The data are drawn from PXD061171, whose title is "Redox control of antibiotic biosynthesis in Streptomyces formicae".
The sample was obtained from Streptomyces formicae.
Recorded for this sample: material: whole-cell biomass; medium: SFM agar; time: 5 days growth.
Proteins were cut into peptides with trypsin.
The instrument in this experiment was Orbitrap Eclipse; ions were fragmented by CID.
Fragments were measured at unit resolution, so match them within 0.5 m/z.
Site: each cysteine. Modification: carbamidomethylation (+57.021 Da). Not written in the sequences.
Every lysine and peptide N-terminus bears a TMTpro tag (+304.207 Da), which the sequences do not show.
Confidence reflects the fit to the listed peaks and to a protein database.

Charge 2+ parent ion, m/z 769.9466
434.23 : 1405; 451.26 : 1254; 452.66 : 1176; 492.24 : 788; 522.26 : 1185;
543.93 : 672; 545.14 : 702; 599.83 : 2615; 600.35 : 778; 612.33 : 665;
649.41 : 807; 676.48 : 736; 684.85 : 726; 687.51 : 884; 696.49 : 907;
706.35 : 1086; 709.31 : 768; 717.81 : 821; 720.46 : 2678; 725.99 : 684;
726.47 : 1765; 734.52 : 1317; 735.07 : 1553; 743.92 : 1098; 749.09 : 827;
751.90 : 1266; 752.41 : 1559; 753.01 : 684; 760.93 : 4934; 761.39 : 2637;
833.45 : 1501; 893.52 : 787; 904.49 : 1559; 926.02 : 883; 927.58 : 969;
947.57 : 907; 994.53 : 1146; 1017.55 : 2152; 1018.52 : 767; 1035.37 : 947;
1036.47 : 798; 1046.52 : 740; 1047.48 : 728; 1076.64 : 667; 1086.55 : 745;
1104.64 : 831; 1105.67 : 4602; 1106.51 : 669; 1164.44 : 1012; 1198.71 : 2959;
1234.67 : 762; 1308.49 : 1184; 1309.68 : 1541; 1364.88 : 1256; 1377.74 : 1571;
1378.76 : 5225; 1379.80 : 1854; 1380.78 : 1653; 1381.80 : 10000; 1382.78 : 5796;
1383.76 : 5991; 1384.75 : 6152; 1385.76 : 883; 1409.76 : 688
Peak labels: y4 522.26; y6 +AL 706.35; y8 +QI 947.57; y10 +SA 1105.67; b1 +E 434.23; b4 +SAQ 720.46; b5 +I 833.45; b6 +A 904.49; b7 +L 1017.55; b8 +S 1104.64; b10 +FL 1364.88; b8-H2O 1086.55; b9-NH3 1234.67; a8 1076.64; prec-H2O^2+ 760.93; y10 M+1 1106.51
Suggested sequence: ESAQIALSFLR (0.99)
Molecular formula: C63[13C]7H116N16[15N]2O20
Share of listed intensity explained: 25%
Organism: Streptomyces formicae
Measured neutral mass: 1537.879 Da
Order not fixed by the main ion series: S2-A3, F9-L10